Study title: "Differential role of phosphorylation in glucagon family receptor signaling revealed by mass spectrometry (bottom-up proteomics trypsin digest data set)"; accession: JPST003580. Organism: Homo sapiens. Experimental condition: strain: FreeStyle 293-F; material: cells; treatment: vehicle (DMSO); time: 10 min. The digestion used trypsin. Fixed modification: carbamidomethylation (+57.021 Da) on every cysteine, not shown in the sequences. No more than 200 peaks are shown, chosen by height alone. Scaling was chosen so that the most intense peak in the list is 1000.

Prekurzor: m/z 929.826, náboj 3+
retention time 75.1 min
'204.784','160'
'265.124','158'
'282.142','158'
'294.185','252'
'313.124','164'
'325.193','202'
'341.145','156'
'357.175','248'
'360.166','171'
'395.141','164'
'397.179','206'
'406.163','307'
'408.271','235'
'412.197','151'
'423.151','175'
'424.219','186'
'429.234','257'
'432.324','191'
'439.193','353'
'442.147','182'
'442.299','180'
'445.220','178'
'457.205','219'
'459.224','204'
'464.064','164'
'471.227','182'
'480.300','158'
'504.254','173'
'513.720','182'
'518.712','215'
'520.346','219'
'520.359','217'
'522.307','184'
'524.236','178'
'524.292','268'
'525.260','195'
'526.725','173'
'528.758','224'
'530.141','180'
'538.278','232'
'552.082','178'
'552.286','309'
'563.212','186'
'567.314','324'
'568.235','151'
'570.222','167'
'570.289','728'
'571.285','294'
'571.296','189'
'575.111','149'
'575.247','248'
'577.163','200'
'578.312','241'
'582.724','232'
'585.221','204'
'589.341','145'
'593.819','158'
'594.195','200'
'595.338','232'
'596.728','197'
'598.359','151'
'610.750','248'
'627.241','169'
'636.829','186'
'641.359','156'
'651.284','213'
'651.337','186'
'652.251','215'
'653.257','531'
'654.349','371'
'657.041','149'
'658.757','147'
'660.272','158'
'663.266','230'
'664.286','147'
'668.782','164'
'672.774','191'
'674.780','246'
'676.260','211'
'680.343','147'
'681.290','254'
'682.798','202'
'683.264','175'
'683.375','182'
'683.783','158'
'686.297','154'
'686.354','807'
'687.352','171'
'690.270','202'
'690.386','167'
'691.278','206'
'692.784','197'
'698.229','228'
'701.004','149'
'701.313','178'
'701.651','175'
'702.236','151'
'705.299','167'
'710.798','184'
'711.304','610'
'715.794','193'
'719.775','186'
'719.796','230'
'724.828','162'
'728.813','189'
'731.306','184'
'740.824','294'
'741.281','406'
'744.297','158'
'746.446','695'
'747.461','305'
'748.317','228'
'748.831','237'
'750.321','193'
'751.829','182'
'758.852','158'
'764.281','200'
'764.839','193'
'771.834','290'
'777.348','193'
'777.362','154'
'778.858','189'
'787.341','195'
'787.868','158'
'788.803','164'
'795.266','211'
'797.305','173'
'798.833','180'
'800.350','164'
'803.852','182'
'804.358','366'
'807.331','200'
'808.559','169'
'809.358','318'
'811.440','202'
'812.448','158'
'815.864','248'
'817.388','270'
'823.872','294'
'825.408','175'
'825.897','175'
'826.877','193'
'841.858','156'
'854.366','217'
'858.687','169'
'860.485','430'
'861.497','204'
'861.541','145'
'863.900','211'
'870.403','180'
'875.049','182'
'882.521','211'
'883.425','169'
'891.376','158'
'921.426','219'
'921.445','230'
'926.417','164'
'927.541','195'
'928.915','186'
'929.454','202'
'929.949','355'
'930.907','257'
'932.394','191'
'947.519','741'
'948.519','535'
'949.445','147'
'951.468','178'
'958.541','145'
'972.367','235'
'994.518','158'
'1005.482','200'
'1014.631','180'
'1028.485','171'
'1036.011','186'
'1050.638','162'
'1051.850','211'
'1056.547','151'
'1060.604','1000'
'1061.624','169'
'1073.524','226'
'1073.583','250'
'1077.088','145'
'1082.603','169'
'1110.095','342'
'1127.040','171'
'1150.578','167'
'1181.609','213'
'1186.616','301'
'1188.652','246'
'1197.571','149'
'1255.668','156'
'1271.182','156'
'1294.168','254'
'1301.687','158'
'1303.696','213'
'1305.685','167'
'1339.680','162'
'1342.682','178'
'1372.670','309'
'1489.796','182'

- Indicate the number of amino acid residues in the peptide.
  25 residues in total.

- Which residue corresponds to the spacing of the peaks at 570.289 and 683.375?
  The gap is 113.086, which matches leucine or isoleucine (L/I), residue mass 113.084.

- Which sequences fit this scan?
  {"LDQGGVIQDFINALDQLSNPELLFK": "firm, 99%"}

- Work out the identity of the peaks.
  * 294.185 = y2
* 520.346 = y4
* 746.446 = y6
* 860.485 = y7
* 947.519 = y8
* 1060.604 = y9
* 1188.652 = y10
* 1303.696 = y11
* 357.175 = b3
* 471.227 = b5
* 570.289 = b6
* 683.375 = b7
* 811.440 = b8
* 1073.524 = b10
* 1186.616 = b11
* 1271.182 = y23-H2O^2+
* 397.179 = b4-NH3
* 552.286 = b6-H2O
* 341.145 = int NPE
* 571.296 = b6 isotope
* 812.448 = b8 isotope
* 948.519 = y8 isotope

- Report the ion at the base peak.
  At m/z 1060.604 the ion is y9, which denotes the last 9 residues (LSNPELLFK), charge 1+.

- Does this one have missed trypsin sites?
  No.